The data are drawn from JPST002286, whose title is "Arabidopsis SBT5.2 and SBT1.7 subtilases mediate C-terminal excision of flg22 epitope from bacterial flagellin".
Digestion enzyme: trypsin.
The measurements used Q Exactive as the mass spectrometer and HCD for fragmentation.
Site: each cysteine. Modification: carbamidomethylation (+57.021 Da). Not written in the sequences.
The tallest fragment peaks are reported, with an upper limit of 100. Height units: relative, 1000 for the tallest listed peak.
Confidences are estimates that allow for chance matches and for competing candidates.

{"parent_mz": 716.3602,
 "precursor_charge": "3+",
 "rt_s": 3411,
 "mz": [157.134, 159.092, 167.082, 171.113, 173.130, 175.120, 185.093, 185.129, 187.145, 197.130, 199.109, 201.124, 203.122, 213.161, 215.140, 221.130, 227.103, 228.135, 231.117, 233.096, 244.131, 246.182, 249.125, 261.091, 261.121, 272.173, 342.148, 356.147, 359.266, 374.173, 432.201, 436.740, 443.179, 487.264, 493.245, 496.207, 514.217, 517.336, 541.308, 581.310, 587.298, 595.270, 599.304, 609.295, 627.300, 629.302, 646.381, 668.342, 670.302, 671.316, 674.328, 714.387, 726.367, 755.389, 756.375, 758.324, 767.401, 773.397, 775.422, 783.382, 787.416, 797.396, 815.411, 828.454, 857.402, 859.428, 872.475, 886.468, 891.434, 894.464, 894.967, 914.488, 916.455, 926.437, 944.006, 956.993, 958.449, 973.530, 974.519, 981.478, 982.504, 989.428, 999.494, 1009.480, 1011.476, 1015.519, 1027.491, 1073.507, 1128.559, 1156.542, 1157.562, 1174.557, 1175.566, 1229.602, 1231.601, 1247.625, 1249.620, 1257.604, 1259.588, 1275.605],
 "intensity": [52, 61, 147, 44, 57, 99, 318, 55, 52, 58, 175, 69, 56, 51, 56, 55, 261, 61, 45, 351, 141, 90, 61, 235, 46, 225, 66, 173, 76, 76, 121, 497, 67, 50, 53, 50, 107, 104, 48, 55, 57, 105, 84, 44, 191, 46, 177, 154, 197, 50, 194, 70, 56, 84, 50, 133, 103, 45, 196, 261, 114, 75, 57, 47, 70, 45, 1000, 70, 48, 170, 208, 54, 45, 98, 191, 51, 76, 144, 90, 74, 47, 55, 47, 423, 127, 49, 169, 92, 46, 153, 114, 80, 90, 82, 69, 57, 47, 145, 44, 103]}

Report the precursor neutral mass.
The m/z less the proton mass (1.00728), all multiplied by 3, is 2146.059 Da.

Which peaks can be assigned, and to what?
872.475: y8+, 436.740: y8++, 1009.480: b9-H2O+, 233.096: a2+, 783.382: b7-H2O+, 227.103: int(PE), 261.091: b2+, 894.967: y16++ isotope, 670.302: b6-H2O+, 775.422: y7+, 627.300: int(PEESAL), 944.006: y17++, 646.381: y6+, 199.109: int(TP), 356.147: int(PEE), 894.464: y16++, 1027.491: b9+, 1156.542: b10-H2O+, 1257.604: b11-H2O+, 973.530: y9+, 514.217: int(PEESA), 517.336: y5+, 1275.605: b11+, 246.182: y2+, 1175.566: b10+ isotope, 1174.557: b10+, 374.173: int(PEF), 359.266: y3+, 443.179: int(PEES), 342.148: b3-H2O+, 249.125: int(FT), 203.122: int(MV-CO), 185.129: int(AL), 221.130: int(FT-CO), 157.134: int(AL-CO), 213.161: int(LV), 487.264: y9++, 999.494: a9+, 629.302: b11-H2O++, 231.117: int(MV), 171.113: int(TP-CO)

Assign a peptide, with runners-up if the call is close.
EMVGDRLPEFTPEESALVK
Reliability: confident, 99%

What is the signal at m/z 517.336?
It is y5+ at m/z 517.336: the last 5 residues (SALVK), charge 1+.